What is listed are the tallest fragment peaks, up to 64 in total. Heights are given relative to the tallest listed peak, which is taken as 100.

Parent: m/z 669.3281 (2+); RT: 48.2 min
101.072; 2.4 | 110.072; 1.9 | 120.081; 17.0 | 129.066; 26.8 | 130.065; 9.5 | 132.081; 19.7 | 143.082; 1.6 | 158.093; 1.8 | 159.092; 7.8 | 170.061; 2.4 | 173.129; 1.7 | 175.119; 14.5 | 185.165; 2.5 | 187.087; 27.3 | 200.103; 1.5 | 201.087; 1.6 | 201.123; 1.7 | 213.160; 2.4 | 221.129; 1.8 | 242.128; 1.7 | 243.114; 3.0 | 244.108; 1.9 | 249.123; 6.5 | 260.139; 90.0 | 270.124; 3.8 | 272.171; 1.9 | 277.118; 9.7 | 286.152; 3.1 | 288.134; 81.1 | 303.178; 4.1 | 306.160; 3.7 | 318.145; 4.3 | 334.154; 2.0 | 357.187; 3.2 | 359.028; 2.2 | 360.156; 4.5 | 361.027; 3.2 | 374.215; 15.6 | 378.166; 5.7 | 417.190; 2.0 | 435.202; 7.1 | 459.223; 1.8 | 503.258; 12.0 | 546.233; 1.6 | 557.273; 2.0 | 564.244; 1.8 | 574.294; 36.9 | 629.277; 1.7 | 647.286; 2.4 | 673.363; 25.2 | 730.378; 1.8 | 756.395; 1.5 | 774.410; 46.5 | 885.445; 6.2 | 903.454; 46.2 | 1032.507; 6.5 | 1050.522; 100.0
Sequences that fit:
1. TWFETVAEAQR [very high, 99%]
PTMs: none
Formula: C60H88N16O19
Theoretical neutral mass: 1336.6412 Da
Mass error: +0.4 ppm
Backbone bonds with an ion: 9 of 10
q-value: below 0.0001
Source protein: FMN-dependent alpha-hydroxy acid dehydrogenase (FRAAL3579, Q0RJT8)
Residues: 6-16
Protein's organism: Frankia alni
Measured neutral mass: 1336.642 Da
Order taken from the database: T1-W2
Annotation: Q immonium 101.07, F immonium 120.08, y1-NH3 158.09, W immonium 159.09, int(TV-CO) 173.13, y1 175.12, int(AQ) 200.10, int(AE) 201.09, int(TV) 201.12, int(FE-CO) 249.12, a2 260.14, b2-H2O 270.12, int(FE) 277.12, y2-NH3 286.15, b2 288.13, y2 303.18, int(WF-CO) 306.16, int(WF) 334.15, y3-NH3 357.19, int(FET-H2O) 360.16, y3 374.22, int(FET) 378.17, b3-H2O 417.19, b3 435.20, y4 503.26, b4-H2O 546.23, y5-NH3 557.27, b4 564.24, y5 574.29, b5-H2O 647.29, y6 673.36, y7-H2O 756.40, y7 774.41, y8-H2O 885.45, y8 903.45, y9-H2O 1032.51, y9 1050.52

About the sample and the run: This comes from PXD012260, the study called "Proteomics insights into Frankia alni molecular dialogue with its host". This sample is of Frankia alni ACN14a origin. Recorded for this sample: strain: ACN14a. The proteins had been digested by trypsin. Tandem mass spectra were obtained on Q Exactive.